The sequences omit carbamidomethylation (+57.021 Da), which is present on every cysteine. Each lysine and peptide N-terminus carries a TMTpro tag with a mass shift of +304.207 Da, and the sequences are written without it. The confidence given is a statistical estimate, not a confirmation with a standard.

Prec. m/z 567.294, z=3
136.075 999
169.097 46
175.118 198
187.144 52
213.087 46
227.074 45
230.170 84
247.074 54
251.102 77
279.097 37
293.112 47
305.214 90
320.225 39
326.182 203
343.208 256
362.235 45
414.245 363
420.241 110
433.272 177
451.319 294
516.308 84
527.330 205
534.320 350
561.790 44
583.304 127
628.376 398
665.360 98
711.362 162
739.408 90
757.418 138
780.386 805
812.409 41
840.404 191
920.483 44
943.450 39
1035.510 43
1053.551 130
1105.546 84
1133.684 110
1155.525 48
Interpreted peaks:
  175.118 y1
  343.208 y3
  414.245 y4
  527.330 y5
  628.376 y6
  757.418 y7
  920.483 y8
  1035.510 y9
  362.235 b1
  433.272 b2
  534.320 b3
  665.360 b4
  780.386 b5
  943.450 b6
  326.182 y3-NH3
  739.408 y7-H2O
  516.308 b3-H2O
  1155.525 b8-H2O
  169.097 int(AP)
  247.074 int(MD)
  251.102 int(DY-CO)
  279.097 int(DY)
  293.112 int(YE)
  136.075 imm. Y
  305.214 intact tag
Putative peptide: GATMDYETLAPAR [near certain, 99%]
Theoretical neutral mass: 1698.8572 Da
Matched intensity: 76%
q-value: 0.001

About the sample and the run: Proteolysis was carried out with trypsin. Instrument: Orbitrap Exploris 480. The peak lists were processed by MaxQuant, which moves fragments of known charge to their 1+ m/z.